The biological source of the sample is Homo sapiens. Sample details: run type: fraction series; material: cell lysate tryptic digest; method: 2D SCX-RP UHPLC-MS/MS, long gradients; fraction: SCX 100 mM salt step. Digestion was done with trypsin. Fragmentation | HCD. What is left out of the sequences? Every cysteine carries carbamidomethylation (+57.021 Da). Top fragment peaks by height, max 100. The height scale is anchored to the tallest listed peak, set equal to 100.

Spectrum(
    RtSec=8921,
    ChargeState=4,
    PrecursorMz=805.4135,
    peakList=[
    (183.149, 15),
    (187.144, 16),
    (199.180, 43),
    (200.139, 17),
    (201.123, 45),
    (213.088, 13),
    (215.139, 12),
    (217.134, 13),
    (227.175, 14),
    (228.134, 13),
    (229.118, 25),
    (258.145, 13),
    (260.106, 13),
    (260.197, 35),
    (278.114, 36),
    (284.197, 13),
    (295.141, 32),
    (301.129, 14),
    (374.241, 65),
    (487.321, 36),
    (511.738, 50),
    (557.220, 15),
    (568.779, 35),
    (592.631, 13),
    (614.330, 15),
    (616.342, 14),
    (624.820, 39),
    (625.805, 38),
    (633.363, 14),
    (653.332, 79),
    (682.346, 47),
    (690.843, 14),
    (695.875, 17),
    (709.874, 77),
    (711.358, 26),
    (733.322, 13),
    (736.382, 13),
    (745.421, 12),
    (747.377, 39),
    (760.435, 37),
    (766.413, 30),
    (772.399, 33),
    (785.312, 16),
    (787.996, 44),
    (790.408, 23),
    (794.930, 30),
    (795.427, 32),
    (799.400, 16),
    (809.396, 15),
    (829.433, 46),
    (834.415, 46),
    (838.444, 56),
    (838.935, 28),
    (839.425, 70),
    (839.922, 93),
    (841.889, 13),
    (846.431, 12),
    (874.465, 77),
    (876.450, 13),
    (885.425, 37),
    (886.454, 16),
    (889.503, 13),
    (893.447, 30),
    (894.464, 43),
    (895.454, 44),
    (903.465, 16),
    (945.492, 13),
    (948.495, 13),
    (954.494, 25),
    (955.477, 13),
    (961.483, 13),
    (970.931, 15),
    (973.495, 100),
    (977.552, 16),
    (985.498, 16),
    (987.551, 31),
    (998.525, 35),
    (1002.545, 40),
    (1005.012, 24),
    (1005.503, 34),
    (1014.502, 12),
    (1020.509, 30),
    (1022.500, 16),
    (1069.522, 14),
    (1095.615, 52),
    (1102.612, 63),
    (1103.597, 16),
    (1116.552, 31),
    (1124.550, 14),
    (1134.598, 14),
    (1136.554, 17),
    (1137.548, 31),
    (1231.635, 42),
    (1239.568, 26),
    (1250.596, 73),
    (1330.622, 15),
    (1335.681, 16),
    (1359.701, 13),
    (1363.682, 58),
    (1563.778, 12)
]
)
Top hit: HYLDQ[+0.9840]LNHILGILGSPSQEDLNCIINLK - 55%; alternatively HYLDQLN[+0.9840]HILGILGSPSQEDLNCIINLK - 35%
Positional isomers that this scan does not fully resolve.
Source protein: Mitogen-activated protein kinase 1 (MAPK1, P28482); Location: 232-259; Taxon: Homo sapiens
Peak annotations under the best match: 258.145 -> internal LGS | 260.197 -> y2 | 284.197 -> internal ILG | 301.129 -> b2 | 374.241 -> y3 | 487.321 -> y4 | 511.738 -> b8(2+) | 557.220 -> internal PSQED | 624.820 -> b10(2+) | 653.332 -> b11(2+) | 709.874 -> b12(2+) | 760.435 -> y6 | 766.413 -> b13(2+) | 772.399 -> y13(2+) | 794.930 -> b14(2+) | 795.427 -> b14(2+)+i | 829.433 -> b15-H2O(2+) | 838.444 -> b15(2+) | 874.465 -> y7 | 885.425 -> b7 | 948.495 -> y17-H2O(2+) | 973.495 -> y26(3+) | 985.498 -> b18-H2O(2+) | 987.551 -> y8 | 1102.612 -> y9 | 1116.552 -> b20(2+) | 1231.635 -> y10 | 1359.701 -> y11